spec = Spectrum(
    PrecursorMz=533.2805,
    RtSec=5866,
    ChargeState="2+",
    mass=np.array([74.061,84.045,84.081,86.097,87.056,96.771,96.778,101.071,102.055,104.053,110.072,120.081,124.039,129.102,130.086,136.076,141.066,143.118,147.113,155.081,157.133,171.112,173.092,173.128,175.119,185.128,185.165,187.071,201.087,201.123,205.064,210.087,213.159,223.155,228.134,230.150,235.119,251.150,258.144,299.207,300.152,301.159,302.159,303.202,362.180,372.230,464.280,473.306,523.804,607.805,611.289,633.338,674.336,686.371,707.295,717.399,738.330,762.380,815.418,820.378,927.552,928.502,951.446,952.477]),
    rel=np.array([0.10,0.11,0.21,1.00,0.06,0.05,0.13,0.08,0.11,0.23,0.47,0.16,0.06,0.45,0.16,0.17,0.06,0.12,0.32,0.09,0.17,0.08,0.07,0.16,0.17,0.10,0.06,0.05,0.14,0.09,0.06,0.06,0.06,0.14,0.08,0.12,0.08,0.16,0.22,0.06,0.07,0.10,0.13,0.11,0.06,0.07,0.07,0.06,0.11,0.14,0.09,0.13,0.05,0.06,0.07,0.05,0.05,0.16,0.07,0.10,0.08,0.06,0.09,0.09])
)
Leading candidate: HLEPDDLVK 99%
Modifications: none
Formula: C47H76N12O16
Error: -3.5 ppm
Intensity explained: 43%
Fragment assignments: 84.045 is imm(E-H2O), 84.081 is imm(K-NH3), 86.097 is imm(L/I), 102.055 is imm(E), 110.072 is imm(H), 129.102 is y1-H2O, 130.086 is y1-NH3, 147.113 is y1, 223.155 is a2, 251.150 is b2, 362.180 is b3-H2O, 686.371 is y6, 707.295 is b6, 815.418 is y7, 820.378 is b7, 928.502 is y8

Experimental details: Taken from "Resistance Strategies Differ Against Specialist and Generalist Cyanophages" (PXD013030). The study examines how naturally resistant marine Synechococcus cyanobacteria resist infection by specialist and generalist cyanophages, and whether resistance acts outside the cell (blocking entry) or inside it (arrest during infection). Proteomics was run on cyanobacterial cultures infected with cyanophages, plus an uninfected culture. The sample: organism: Synechococcus; treatment: cyanophage infection. Enzyme used for proteolysis: trypsin. Peptides were fragmented with HCD and the spectra were recorded on Q Exactive.